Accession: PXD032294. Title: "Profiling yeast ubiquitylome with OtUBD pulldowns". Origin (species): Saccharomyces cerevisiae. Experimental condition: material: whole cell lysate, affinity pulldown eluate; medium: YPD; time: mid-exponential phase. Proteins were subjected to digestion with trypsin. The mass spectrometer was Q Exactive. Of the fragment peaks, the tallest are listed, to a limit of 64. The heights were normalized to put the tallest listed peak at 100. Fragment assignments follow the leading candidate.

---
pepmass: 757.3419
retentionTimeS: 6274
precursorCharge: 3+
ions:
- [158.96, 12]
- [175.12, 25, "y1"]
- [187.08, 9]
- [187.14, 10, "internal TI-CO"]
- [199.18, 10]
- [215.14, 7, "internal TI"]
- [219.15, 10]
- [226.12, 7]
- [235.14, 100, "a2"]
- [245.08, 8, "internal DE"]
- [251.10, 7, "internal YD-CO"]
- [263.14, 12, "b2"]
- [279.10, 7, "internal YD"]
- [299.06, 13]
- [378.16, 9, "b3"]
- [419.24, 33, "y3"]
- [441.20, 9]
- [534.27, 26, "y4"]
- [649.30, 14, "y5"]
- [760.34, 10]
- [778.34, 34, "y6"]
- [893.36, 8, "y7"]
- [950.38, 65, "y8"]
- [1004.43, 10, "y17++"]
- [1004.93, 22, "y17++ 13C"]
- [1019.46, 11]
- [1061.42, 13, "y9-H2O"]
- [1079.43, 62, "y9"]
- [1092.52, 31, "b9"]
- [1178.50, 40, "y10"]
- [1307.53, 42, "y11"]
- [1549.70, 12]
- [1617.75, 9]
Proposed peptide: VYDETINKEVEGDEDDLMR
Confidence in the match: 0.99
Other candidates: none
Molecular formula: C94H148N24O39S
Calculated monoisotopic mass: 2269.0056 Da
Cleavages seen: 12 of 18
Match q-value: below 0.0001
Measured neutral mass: 2269.004 Da
Order not shown by the fragments: V1-Y2, E4-K8, L17-M18